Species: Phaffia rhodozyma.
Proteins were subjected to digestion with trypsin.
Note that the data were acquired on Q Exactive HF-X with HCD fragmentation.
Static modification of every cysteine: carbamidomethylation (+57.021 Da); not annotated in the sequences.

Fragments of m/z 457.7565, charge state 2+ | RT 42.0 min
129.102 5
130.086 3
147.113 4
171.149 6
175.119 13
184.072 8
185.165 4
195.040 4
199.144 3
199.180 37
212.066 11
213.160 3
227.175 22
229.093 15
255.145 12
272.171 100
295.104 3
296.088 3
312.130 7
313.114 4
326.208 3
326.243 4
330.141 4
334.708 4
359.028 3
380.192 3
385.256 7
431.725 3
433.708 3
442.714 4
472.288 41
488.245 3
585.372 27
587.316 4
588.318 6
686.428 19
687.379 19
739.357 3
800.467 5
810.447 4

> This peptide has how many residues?
Residue count: 8.

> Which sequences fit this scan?
NNTLSLPR
Certainty: 99%

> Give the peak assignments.
175.12,y(1)
272.17,y(2)
385.26,y(3)
472.29,y(4)
585.37,y(5)
800.47,y(7)
229.09,b(2)
330.14,b(3)
255.15,y(2)-17
334.71,y(6)-18^2+
212.07,b(2)-17
312.13,b(3)-18
313.11,b(3)-17

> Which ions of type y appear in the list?
y1, y2, y3, y4, y5 and y7.

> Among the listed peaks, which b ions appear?
b2 and b3.

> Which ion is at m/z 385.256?
The identity of the m/z 385.256 peak is y(3): the last 3 residues (LPR), charge 1+.